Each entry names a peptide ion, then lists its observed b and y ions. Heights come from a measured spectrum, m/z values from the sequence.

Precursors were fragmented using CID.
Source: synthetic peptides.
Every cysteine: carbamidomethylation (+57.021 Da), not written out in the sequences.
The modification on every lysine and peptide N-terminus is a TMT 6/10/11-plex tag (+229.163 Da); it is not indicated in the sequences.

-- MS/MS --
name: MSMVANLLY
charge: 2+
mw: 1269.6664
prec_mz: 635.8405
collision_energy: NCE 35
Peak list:
295.165 | 3334 "y2"
522.292 | 834 "y4"
579.283 | 834 "b3"
678.352 | 1667 "b4"
749.389 | 834 "b5"
863.432 | 4166 "b6"
976.516 | 10000 "b7"

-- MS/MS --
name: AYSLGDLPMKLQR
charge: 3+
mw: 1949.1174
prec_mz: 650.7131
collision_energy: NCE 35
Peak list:
301.207 | 200 "b1"
464.271 | 200 "b2"
501.310 | 600 "y6(2+)"
551.303 | 200 "b3"
557.852 | 10000 "y7(2+)"
700.418 | 100 "y10(2+)"
743.934 | 200 "y11(2+)"
767.939 | 200 "b10(2+)"
824.481 | 200 "b11(2+)"
825.466 | 400 "y12(2+)"
836.435 | 3401 "b6"
888.510 | 400 "b12(2+)"
949.519 | 200 "b7"
1001.613 | 200 "y6"

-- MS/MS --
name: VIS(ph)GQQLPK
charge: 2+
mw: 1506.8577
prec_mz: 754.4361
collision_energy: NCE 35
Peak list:
329.239 | 1500 "b1"
376.276 | 1000 "y1"
442.323 | 1500 "b2"
473.328 | 10000 "y2"
586.413 | 1500 "y3"
590.320 | 100 "y8(2+)"
609.321 | 200 "b3"
666.343 | 100 "b4"
714.471 | 8101 "y4"
794.401 | 800 "b5"
842.530 | 400 "y5"
899.551 | 3999 "y6"
922.460 | 1200 "b6"
1035.544 | 4299 "b7"
1066.550 | 800 "y7"
1132.596 | 100 "b8"
1179.634 | 200 "y8"

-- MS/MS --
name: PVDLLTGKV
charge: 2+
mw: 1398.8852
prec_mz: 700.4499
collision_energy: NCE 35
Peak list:
426.291 | 1000 "b2"
475.344 | 400 "y2"
532.366 | 1500 "y3"
541.318 | 10000 "b3"
633.413 | 2900 "y4"
641.910 | 4399 "b8(2+)"
654.402 | 1801 "b4"
746.497 | 1801 "y5"
767.486 | 1801 "b5"
859.581 | 8198 "y6"
868.534 | 900 "b6"
925.556 | 200 "b7"
974.608 | 1700 "y7"
1073.677 | 400 "y8"

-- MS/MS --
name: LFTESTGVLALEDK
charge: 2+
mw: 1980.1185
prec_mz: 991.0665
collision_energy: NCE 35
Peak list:
343.254 | 2300 "b1"
376.276 | 10000 "y1"
490.323 | 3101 "b2"
491.303 | 3501 "y2"
591.370 | 2200 "b3"
620.345 | 3201 "y3"
631.364 | 100 "y10(2+)"
695.885 | 100 "y11(2+)"
720.413 | 5898 "b4"
733.429 | 4800 "y4"
804.466 | 7300 "y5"
807.445 | 3301 "b5"
819.943 | 200 "y13(2+)"
908.493 | 2700 "b6"
917.551 | 8398 "y6"
965.514 | 3999 "b7"
1016.619 | 1500 "y7"
1064.583 | 8101 "b8"
1073.640 | 5298 "y8"
1174.688 | 3201 "y9"
1177.667 | 6201 "b9"
1248.704 | 4299 "b10"
1261.720 | 5801 "y10"
1361.788 | 2500 "b11"
1390.763 | 2100 "y11"
1490.830 | 2300 "b12"
1491.810 | 4199 "y12"
1605.857 | 6602 "b13"
1638.879 | 3101 "y13"

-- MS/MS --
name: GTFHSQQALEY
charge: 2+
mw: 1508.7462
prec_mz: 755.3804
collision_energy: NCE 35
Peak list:
380.203 | 100 "b5(2+)"
424.208 | 100 "y3"
444.232 | 200 "b6(2+)"
508.262 | 2200 "b7(2+)"
535.308 | 500 "b3"
543.780 | 5698 "b8(2+)"
600.322 | 4600 "b9(2+)"
623.304 | 100 "y5"
664.843 | 10000 "b10(2+)"
672.367 | 800 "b4"
759.399 | 100 "b5"
887.457 | 600 "b6"
1015.516 | 400 "b7"
1086.553 | 300 "b8"
1199.637 | 200 "b9"